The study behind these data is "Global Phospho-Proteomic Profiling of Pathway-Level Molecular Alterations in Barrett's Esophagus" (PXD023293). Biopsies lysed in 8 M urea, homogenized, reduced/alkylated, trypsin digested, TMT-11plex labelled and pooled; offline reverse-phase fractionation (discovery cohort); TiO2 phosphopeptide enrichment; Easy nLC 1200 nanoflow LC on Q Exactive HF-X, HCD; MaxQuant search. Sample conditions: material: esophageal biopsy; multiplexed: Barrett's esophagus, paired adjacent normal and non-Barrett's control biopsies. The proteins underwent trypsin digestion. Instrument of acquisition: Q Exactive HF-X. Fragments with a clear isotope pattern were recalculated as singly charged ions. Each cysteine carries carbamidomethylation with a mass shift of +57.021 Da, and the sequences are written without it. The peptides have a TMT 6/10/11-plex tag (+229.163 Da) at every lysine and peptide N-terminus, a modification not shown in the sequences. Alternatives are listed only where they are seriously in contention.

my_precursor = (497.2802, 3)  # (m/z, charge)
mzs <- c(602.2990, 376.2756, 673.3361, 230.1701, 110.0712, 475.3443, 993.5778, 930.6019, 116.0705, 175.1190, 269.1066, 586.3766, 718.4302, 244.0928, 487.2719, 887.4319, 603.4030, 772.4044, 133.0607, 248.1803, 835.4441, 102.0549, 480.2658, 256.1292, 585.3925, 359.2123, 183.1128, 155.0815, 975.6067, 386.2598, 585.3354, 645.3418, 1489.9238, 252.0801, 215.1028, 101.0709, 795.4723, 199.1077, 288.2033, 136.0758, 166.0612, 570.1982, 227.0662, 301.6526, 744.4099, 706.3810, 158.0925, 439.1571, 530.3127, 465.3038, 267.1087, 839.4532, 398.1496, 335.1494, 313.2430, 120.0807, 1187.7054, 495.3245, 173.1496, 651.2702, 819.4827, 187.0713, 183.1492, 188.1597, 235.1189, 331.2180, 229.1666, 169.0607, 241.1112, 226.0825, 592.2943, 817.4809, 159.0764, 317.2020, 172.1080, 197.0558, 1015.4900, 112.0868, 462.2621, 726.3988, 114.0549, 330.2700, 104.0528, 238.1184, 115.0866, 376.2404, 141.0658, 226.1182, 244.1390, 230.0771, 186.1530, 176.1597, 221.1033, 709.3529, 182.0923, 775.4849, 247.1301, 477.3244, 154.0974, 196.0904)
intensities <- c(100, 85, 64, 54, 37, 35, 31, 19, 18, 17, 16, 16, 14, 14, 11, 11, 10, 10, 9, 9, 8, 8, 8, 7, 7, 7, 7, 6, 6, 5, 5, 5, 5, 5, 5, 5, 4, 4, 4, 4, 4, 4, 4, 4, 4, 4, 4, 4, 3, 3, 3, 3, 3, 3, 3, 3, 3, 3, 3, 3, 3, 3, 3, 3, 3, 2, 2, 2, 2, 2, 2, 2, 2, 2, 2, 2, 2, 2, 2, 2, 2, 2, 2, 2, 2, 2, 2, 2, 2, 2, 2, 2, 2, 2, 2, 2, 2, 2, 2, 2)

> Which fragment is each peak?
376.2756 → y(1)
475.3443 → y(2)
603.4030 → y(3)
718.4302 → y(4)
359.2123 → b(1)
487.2719 → b(2)
602.2990 → b(3)
673.3361 → b(4)
772.4044 → b(5)
887.4319 → b(6)
1015.4900 → b(7)
585.3925 → y(3)-H2O
586.3766 → y(3)-NH3
331.2180 → a(1)
645.3418 → a(4)
744.4099 → a(5)
159.0764 → int DA-CO
187.0713 → int DA
215.1028 → int VD
244.0928 → int QD
101.0709 → Imm-Q
102.0549 → Imm-E
230.1701 → intact tag

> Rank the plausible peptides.
EQDAVDQVK
Certainty: very high, 99%

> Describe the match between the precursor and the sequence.
Expected m/z 497.2803; deviation -0.1 ppm.

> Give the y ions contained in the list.
y1, y2, y3 and y4.